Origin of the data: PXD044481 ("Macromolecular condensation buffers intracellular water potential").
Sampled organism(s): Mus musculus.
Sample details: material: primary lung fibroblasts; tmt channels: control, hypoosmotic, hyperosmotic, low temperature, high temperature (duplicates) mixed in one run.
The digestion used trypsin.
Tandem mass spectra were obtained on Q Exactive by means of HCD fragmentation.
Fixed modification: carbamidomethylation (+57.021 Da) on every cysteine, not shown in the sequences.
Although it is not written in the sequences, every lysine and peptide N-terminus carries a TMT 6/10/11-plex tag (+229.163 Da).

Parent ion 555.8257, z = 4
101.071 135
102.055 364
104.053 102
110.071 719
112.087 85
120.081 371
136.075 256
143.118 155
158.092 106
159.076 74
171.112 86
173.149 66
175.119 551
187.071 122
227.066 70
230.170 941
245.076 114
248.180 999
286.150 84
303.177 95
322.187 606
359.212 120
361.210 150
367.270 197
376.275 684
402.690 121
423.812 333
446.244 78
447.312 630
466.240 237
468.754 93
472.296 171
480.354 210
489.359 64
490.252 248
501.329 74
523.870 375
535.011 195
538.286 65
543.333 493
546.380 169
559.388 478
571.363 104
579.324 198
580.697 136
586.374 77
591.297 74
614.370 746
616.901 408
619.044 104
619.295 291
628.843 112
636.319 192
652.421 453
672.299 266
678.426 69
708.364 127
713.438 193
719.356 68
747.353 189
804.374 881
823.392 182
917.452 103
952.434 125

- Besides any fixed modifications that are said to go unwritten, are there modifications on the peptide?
  No.

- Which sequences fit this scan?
  MEEQGLADASLLKK
Estimated confidence: firm, 99%

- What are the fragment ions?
  y1 +K: 376.275
y2^2 +K: 367.270
y3^2 +L: 423.812
y4^2 +L: 480.354
y5^2 +S: 523.870
y6^2 +A: 559.388
y7^2 +D: 616.901
y8^2 +A: 652.421
b1 +M: 361.210
b2 +E: 490.252
b3 +E: 619.295
b4 +Q: 747.353
b5 +G: 804.374
b6 +L: 917.452
a3: 591.297
a4: 719.356
imm(Q): 101.071
imm(E): 102.055
imm(M): 104.053
tag ion: 230.170

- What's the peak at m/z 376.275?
  The ion y1 accounts for m/z 376.275: the last residue (K), charge 1+.